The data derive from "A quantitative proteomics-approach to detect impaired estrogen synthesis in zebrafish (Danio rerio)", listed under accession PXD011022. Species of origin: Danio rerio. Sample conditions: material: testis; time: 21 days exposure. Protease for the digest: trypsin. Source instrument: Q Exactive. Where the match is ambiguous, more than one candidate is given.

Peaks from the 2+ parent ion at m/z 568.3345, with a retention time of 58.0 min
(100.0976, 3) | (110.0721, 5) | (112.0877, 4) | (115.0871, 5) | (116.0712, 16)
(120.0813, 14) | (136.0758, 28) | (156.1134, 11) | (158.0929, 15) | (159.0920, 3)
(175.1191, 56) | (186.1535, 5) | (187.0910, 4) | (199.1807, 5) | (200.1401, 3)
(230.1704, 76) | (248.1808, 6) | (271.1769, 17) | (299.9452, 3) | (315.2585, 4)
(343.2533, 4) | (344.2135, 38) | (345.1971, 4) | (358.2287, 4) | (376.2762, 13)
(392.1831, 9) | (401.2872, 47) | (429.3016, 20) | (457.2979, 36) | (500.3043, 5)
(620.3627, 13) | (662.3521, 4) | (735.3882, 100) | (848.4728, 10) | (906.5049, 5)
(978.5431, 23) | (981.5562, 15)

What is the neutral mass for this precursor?
1134.654 Da, which is the difference m/z − 1.00728 multiplied by 2.

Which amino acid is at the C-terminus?
Arginine, symbol R.

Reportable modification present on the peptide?
Yes - a TMT 6/10/11-plex tag on the N-terminus.

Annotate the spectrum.
m/z 175.12: y1 +R
m/z 401.29: y3 +IL
m/z 344.21: b1 +[TMT6plex]-N
m/z 457.30: b2 +I
m/z 620.36: b3 +Y
m/z 735.39: b4 +D
m/z 848.47: b5 +I
m/z 158.09: y1-NH3
m/z 271.18: y2-NH3
m/z 662.35: y5-NH3
m/z 429.30: a2
m/z 392.18: int. IYD
m/z 112.09: imm(R-NH3)
m/z 136.08: imm(Y)
m/z 230.17: tag ion

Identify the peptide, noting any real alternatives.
{"[TMT6plex]-NIYDILR": "very high"}

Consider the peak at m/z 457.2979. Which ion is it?
The m/z 457.2979 peak is b2, meaning the first 2 residues (NI), charge 1+.

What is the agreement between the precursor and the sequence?
-4.9 ppm, based on a calculated m/z of 568.3373.

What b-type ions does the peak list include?
b1, b2, b3, b4 and b5.

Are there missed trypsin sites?
No.